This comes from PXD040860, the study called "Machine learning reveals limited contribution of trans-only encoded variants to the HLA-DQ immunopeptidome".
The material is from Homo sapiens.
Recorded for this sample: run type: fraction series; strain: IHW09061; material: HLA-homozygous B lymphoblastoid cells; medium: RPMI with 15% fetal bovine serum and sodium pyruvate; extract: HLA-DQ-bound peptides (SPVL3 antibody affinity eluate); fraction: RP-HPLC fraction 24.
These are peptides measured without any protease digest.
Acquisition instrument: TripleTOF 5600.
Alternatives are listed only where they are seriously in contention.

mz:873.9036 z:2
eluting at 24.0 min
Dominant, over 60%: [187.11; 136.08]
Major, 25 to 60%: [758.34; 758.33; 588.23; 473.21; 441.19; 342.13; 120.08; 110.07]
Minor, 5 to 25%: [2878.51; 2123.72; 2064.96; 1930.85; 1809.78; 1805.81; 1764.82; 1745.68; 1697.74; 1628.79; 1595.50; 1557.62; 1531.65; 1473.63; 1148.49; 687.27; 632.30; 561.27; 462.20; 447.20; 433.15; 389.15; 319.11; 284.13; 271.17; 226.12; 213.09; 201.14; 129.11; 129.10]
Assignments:
* 120.08 = F immonium
* 187.11 = y2
* 213.09 = b2
* 342.13 = b3
* 441.19 = b4
* 473.21 = internal PEVM[Oxidation]
* 588.23 = b5
* 758.34 = b7
* 1148.49 = b10
Sequences that fit:
  DPEVM[Oxidation]VAFQDVAQNPA 90%
Chemical formula: C75H115N19O27S | Backbone bonds with an ion: 7 of 15 | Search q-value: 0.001